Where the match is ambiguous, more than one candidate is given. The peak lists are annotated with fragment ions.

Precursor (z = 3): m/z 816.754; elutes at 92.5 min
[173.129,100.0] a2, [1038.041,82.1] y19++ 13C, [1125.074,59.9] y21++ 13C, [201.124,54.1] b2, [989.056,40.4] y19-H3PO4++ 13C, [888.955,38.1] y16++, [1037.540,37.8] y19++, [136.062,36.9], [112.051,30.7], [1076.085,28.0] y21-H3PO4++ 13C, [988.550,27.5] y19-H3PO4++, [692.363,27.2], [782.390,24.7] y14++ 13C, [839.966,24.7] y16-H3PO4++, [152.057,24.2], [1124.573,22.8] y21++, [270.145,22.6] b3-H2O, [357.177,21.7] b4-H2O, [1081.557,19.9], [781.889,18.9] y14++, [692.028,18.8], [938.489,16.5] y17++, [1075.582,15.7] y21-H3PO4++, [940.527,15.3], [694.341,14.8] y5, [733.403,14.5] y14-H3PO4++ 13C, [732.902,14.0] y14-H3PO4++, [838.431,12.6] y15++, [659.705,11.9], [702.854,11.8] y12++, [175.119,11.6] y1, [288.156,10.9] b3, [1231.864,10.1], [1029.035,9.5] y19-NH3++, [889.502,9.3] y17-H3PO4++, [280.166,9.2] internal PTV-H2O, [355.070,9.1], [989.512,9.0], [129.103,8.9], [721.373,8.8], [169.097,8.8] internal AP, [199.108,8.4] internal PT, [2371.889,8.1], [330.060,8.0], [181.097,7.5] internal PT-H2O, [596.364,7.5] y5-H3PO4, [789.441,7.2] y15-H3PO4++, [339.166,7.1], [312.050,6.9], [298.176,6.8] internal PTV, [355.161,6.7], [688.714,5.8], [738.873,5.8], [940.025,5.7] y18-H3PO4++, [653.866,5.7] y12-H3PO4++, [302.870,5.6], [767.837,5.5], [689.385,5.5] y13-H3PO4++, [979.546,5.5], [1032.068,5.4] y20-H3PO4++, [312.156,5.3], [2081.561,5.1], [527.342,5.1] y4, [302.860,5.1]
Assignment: SLSSPTVTLSAPLEGAKDS[Phospho]PVRR
ID confidence: 0.99
Formula: C101H175N30O38P
Share of listed intensity explained: 73%
Protein: E3 ubiquitin-protein ligase NEDD4-like (NEDD4L, Q96PU5)
Protein positions: 446-468
Organism: Homo sapiens
Observed mass: 2447.240 Da

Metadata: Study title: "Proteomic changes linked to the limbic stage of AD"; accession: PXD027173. The biological material was derived from Homo sapiens. Recorded for this sample: material: brain tissue, entorhinal cortex; clinical group: Alzheimer's disease (Braak stage III-IV); extract: Fe(III)-IMAC phosphopeptide enrichment. Protease for the digest: trypsin. Mass spectrometer Q Exactive HF, fragmentation HCD.